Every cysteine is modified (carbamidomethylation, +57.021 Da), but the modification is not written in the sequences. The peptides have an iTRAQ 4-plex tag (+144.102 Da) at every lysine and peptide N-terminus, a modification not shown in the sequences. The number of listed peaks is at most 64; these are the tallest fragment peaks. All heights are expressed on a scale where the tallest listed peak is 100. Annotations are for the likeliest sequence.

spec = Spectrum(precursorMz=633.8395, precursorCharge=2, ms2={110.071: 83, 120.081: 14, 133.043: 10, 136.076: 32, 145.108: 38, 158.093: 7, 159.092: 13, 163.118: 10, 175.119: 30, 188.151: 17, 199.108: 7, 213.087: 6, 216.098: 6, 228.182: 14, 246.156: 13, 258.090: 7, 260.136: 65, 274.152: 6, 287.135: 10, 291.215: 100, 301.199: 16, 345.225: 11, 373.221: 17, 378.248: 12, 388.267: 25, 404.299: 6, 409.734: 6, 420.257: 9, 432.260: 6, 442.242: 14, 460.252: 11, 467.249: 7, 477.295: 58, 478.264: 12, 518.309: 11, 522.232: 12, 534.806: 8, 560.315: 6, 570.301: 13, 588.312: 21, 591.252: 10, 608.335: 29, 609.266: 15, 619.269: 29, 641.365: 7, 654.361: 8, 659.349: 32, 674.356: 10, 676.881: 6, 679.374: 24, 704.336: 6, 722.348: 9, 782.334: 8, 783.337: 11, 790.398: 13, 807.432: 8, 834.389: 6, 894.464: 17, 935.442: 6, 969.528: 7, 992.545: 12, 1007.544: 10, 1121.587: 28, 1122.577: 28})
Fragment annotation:
145.108 whole tag
159.092 imm. W
216.098 SQ internal
260.136 b_1+
287.135 SQA internal
291.215 y_1+
345.225 a_2+
373.221 b_2+
432.260 a_3+
442.242 b_3-H2O+
460.252 b_3+
477.295 y_2+
560.315 a_4+
570.301 b_4-H2O+
588.312 b_4+
608.335 y_3+
659.349 b_5+
679.374 y_4+
807.432 y_5+
894.464 y_6+
1007.544 y_7+
Best hit: DLSQAMWK (almost certain)
Error: -2.9 ppm
Intensity explained: 46%
Bonds covered: 7 of 7
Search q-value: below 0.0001
Observed mass: 1265.664 Da
Order not shown by the fragments: none

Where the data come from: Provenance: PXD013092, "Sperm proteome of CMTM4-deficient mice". The sample was taken from Mus musculus. Experimental condition: material: sperm; itraq mix: Cmtm4 knockout and wild type. The protease used was trypsin. The mass spectrometer used for acquisition was Q Exactive.